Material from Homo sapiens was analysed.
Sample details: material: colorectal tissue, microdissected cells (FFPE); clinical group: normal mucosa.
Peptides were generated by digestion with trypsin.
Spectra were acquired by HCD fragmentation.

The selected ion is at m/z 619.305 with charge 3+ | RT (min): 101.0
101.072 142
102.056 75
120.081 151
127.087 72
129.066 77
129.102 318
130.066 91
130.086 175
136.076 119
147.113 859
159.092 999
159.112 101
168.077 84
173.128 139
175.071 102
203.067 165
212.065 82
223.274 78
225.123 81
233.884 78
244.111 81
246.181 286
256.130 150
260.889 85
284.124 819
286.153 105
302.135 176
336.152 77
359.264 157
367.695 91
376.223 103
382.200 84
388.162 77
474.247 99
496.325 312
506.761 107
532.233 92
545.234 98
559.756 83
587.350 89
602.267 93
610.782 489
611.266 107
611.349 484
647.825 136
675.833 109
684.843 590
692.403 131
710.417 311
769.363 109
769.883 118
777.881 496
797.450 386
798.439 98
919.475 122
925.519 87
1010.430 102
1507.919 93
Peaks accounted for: 147.11 [y1 +K]; 246.18 [y2 +V]; 359.26 [y3 +L]; 496.33 [y4 +H]; 611.35 [y5 +N[Deamidated]]; 710.42 [y6 +V]; 797.45 [y7 +S]; 925.52 [y8 +Q]; 684.84 [y14++]; 777.88 [y15++ +W]; 203.07 [b2 +DS]; 302.14 [b3 +V]; 545.23 [b5 +WG]; 129.10 [y1-H2O]; 130.09 [y1-NH3]; 647.83 [y13-NH3++]; 675.83 [y14-H2O++]; 769.36 [y15-NH3++]; 284.12 [b3-H2O]; 175.07 [a2]; 286.15 [int(VW)]; 388.16 [int(WGSG)]; 101.07 [Q immonium]; 159.09 [W immonium]
Suggested sequence: DSVWGSGGGQQSVN[Deamidated]HLVK - 99%
Elemental formula: C79H122N24O28; Matched intensity: 67%; From protein: Programmed cell death protein 4 (PDCD4, Q53EL6); Location: 312-329; Measured neutral mass: 1854.893 Da; Residues the ladder does not order: D1-S2, S6-Q10